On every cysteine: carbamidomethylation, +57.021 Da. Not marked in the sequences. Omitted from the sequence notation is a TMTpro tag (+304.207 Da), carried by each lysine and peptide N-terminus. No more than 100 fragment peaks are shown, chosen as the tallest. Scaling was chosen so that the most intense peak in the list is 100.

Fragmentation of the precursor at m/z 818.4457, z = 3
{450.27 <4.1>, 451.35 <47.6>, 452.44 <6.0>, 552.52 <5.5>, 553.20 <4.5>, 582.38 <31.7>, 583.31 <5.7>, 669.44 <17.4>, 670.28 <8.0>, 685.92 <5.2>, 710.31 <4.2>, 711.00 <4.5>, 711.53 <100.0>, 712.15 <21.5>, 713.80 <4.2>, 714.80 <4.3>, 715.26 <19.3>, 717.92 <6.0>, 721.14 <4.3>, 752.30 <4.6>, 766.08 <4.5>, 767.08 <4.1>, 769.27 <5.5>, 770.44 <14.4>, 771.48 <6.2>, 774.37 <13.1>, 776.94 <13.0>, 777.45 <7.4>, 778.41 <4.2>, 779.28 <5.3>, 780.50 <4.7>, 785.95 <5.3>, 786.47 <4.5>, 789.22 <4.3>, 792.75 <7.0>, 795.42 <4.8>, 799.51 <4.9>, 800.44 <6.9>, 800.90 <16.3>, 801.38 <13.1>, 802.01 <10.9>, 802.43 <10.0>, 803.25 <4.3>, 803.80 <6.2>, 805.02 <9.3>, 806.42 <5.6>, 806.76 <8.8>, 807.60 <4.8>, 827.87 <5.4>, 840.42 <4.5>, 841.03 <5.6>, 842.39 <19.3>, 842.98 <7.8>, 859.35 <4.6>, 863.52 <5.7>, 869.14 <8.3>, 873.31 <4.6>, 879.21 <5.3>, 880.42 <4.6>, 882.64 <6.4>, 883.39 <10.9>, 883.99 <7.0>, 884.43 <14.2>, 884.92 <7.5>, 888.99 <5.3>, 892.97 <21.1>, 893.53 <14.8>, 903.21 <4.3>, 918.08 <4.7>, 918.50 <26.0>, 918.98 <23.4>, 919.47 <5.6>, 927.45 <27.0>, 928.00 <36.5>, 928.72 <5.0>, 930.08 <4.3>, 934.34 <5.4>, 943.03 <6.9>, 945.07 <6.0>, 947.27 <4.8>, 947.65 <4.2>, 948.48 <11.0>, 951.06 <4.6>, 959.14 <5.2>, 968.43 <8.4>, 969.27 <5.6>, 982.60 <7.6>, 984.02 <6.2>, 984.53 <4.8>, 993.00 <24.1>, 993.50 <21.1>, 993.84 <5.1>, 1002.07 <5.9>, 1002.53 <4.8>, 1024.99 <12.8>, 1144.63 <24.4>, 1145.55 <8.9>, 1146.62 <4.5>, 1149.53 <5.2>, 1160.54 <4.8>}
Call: YGEFFPVPESILTSMK [high, 99%]
PTMs: only the fixed ones | Molecular formula: C103[13C]14H179N19[15N]4O31S | Share of listed intensity explained: 27% | Cleavages seen: 7 of 15 | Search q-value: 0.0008 | Protein: Tryptophan--tRNA ligase, mitochondrial (WARS2, Q9UGM6) | Protein positions: 200-215 | Species: Homo sapiens | Residues the ladder does not order: Y1-F4, P6-V7, P8-L12
Explained peaks: 451.35 [y1] | 582.38 [y2] | 669.44 [y3] | 770.44 [y4] | 801.38 [b4] | 948.48 [b5] | 1144.63 [b7] | 842.39 [b12++] | 892.97 [b13++] | 776.94 [b11-H2O++] | 927.45 [b14-H2O++] | 452.44 [y1 13C] | 583.31 [y2 13C] | 670.28 [y3 13C] | 771.48 [y4 13C] | 1145.55 [b7 13C]

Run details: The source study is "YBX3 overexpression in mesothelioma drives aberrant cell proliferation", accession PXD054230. The analysed material came from Homo sapiens. Recorded for this sample: material: cultured cells; mixed conditions: mesothelioma patient-derived cell lines 7T, 8T, 13T and healthy primary control cells. Proteolysis: trypsin. Fragmentation: CID; instrument: Orbitrap Fusion Lumos. Low-resolution MS/MS; allow 0.5 m/z on fragment masses.